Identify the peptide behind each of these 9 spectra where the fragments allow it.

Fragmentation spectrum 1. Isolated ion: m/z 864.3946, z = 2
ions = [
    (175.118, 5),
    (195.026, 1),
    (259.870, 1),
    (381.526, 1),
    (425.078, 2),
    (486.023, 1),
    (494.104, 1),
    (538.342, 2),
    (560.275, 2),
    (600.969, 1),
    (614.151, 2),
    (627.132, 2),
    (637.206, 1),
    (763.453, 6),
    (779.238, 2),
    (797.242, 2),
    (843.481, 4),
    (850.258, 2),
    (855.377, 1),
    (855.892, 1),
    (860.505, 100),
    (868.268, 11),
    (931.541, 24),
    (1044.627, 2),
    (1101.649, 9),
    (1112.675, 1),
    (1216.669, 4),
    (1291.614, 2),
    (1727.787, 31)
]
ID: C(+119.00)SDSDGLAPPQHLIR
Chance of being right: 85%
Matched peaks:
175.12 y1 +R
538.34 y4 +HLI
763.45 y6 +PQ
860.51 y7 +P
931.54 y8 +A
1044.63 y9 +L
1101.65 y10 +G
1216.67 y11 +D
425.08 b3 +C(+119.00)SD
627.13 b5 +SD
797.24 b7 +GL
868.27 b8 +A
843.48 y7-NH3
494.10 b4-H2O
779.24 b7-H2O
850.26 b8-H2O
195.03 a1
855.38 parent-H2O²⁺

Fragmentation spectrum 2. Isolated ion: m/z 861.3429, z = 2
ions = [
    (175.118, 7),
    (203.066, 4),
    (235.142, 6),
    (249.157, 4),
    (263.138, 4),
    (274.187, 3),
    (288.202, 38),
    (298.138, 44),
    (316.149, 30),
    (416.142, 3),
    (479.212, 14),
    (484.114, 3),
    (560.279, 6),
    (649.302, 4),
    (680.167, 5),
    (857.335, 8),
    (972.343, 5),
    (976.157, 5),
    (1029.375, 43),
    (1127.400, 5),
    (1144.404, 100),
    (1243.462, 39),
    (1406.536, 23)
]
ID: DSLYVDGDC(+119.00)TMDIR
Chance of being right: 85%
Matched peaks:
175.12 y1 +R
288.20 y2 +I
857.34 y6
972.34 y7 +D
1029.38 y8 +G
1144.40 y9 +D
1243.46 y10 +V
1406.54 y11 +Y
203.07 b2 +DS
316.15 b3 +L
479.21 b4 +Y
298.14 b3-H2O
235.14 YV-CO internal
263.14 YV internal

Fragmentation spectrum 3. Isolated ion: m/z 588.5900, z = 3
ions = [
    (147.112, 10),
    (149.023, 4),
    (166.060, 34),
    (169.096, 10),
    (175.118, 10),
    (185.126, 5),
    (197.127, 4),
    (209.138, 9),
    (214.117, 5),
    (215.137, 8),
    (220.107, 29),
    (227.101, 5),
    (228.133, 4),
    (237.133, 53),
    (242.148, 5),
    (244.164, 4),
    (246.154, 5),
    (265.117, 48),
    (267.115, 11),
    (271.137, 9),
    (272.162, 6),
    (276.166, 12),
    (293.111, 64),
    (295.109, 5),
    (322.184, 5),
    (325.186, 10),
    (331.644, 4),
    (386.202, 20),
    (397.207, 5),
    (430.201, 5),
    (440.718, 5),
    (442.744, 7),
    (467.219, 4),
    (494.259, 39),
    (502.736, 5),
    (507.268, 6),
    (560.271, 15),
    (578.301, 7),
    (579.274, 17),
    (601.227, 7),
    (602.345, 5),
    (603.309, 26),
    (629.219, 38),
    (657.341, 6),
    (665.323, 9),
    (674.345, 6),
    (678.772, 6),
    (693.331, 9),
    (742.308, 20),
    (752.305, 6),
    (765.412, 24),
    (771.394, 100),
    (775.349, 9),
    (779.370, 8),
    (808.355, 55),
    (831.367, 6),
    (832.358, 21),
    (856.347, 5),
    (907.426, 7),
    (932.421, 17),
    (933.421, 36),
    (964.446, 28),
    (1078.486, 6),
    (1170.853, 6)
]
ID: VHPEIINENGNPSYK with an iron(III) ion in place of three protons (+52.911 Da) (unlocalised)
Chance of being right: 90%
Matched peaks:
147.11 y1 +K
397.21 y3 +SY
494.26 y4 +P
665.32 y6 +GN
779.37 y7 +N
237.13 b2 +VH
629.22 b5 +PE(+52.91)I
742.31 b6 +I
856.35 b7 +N
209.14 a2
601.23 a5

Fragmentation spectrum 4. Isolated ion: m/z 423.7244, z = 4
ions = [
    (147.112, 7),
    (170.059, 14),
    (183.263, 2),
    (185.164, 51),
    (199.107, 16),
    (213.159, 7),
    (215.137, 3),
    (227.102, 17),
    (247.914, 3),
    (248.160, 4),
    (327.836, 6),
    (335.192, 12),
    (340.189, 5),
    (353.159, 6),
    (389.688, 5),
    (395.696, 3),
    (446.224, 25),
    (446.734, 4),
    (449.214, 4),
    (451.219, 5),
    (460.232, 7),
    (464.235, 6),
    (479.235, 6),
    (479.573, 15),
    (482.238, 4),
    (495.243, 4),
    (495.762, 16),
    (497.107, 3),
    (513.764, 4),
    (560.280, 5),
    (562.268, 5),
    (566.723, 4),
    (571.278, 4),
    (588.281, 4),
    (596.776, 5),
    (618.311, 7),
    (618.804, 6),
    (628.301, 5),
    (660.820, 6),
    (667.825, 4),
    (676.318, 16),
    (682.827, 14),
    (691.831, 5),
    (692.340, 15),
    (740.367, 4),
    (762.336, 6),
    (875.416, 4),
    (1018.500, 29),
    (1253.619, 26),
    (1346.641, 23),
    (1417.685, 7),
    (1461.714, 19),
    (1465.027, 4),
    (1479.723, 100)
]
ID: LVPELDTIVPLESTK with a calcium ion in place of two protons (+37.947 Da); the site is not settled
Chance of being right: 90%
Matched peaks:
147.11 y1 +K
248.16 y2 +T
335.19 y3 +S
464.24 y4 +E
1253.62 y11
691.83 y12²⁺ +E
1479.72 y13 +P
740.37 y13²⁺
213.16 b2 +LV
1018.50 b9
446.22 y4-H2O
562.27 y10-NH3²⁺
618.31 y11-H2O²⁺
618.80 y11-NH3²⁺
682.83 y12-H2O²⁺
1461.71 y13-H2O
185.16 a2
199.11 PE-CO internal
215.14 TI internal
227.10 PE internal

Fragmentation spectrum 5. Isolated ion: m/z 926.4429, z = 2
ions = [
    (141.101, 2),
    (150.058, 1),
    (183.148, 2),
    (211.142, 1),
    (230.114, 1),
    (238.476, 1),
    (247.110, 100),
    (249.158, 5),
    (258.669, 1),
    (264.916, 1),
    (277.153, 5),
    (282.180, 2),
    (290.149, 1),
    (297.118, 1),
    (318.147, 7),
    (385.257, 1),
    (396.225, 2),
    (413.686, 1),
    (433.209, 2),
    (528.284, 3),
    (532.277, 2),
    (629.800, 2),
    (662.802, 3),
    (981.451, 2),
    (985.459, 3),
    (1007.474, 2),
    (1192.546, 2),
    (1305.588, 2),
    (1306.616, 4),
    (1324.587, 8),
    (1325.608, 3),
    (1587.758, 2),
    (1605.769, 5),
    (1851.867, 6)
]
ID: YLSSVSSQETQGGPLAPM
Chance of being right: 90%
Matched peaks:
150.06 y1 +M
247.11 y2 +P
318.15 y3 +A
528.28 y5 +PL
277.15 b2 +YL
981.45 b9
1324.59 b13
1605.77 b16 +PLA
433.21 b4-H2O
532.28 b5-H2O
1192.55 b11-H2O
1587.76 b16-H2O
249.16 a2
1851.87 parent
183.15 PL-CO internal
211.14 PL internal
230.11 TQ internal
282.18 PLA internal

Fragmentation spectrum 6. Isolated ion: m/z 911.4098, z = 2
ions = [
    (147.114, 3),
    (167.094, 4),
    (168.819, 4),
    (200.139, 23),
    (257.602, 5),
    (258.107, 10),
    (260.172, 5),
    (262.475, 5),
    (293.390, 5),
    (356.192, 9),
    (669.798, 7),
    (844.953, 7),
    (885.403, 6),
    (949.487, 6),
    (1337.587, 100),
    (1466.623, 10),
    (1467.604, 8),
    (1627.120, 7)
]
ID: NIQEPEEETANQEYK
Chance of being right: 60%
Matched peaks:
147.11 y1 +K
1337.59 y11
1466.62 y12 +E
356.19 b3 +NIQ
200.14 a2
258.11 QE internal

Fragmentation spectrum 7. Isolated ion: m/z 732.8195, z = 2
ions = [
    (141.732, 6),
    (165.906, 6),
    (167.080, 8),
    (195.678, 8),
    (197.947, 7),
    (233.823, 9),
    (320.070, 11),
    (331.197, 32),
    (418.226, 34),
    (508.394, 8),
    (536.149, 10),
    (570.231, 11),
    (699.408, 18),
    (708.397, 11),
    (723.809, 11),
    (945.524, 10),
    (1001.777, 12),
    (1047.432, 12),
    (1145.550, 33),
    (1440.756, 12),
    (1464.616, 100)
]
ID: EEEEEEGKSSSPK
Chance of being right: 35%
Matched peaks:
331.20 y3 +SPK
418.23 y4 +S
1047.43 b9
723.81 parent-H2O²⁺

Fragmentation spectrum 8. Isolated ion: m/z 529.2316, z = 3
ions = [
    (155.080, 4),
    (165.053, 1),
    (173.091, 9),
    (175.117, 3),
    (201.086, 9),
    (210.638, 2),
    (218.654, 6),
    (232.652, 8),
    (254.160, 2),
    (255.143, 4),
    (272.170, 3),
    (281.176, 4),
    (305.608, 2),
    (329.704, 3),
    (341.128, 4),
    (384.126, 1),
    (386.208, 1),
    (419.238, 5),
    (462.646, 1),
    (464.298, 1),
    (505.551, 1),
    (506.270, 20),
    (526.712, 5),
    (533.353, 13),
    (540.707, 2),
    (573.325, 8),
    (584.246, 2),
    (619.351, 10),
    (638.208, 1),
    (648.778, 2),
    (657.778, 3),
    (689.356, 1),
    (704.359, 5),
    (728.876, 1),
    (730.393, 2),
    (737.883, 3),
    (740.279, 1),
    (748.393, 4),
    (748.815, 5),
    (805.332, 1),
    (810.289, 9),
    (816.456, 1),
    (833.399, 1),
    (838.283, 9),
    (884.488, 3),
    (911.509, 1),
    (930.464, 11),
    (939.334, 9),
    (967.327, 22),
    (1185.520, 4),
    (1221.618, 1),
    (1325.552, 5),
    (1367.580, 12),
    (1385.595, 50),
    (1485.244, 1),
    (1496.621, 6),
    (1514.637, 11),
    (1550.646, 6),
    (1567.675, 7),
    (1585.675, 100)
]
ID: AEAEAQAEELSFPR + a calcium ion in place of two protons (+37.947 Da) (site open)
Chance of being right: 90%
Matched peaks:
175.12 y1 +R
272.17 y2 +P
419.24 y3 +F
506.27 y4 +S
619.35 y5 +L
748.39 y6 +E
1185.52 y10
657.78 y11²⁺ +E
1385.60 y12 +A
1514.64 y13 +E
505.55 y13³⁺
201.09 b2 +AE
838.28 b8
967.33 b9 +E
254.16 y2-H2O
255.14 y2-NH3
730.39 y6-H2O
648.78 y11-H2O²⁺
1367.58 y12-H2O
1496.62 y13-H2O
748.82 y13-H2O²⁺
173.09 a2
810.29 a8
939.33 a9
1585.68 parent

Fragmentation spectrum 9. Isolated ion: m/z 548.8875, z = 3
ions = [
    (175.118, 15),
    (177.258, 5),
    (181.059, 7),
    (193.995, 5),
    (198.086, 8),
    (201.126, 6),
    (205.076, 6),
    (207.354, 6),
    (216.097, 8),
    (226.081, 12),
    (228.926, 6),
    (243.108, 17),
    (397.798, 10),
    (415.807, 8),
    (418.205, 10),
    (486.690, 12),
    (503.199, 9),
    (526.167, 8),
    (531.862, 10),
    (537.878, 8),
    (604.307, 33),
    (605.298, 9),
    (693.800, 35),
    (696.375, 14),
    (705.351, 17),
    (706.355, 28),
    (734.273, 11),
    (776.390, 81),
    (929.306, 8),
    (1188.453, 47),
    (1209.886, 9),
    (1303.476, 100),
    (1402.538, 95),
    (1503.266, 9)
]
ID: NQVDSETHC(+119.00)HAER
Chance of being right: 85%
Matched peaks:
175.12 y1 +R
734.27 y5
486.69 y7²⁺ +TH
1188.45 y9 +SE
1303.48 y10 +D
1402.54 y11 +V
243.11 b2 +NQ
226.08 b2-NH3

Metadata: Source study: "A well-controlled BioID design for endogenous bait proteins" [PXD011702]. Origin (species): Homo sapiens. The study develops a BioID proximity-labelling design for endogenous p53 in which a T2A-BirA* module is knocked into the TP53 locus and a base editor converts T2A cleavage into a p53-BirA* fusion, giving isogenic control and bait populations. Endogenous-design samples are compared with forced overexpression of p53-BirA* and parental controls by label-free quantification after doxorubicin treatment, in biological triplicate. HCT116 cells, doxorubicin 1 µM and biotin 50 µM for 24 h, RIPA lysis, streptavidin bead enrichment of biotinylated proteins, on-bead trypsin digestion, label-free LC-MS/MS on Q Exactive (HCD). Proteins were digested with trypsin. Spectra were acquired on Q Exactive. Note that fragments of known charge are reported as if singly charged.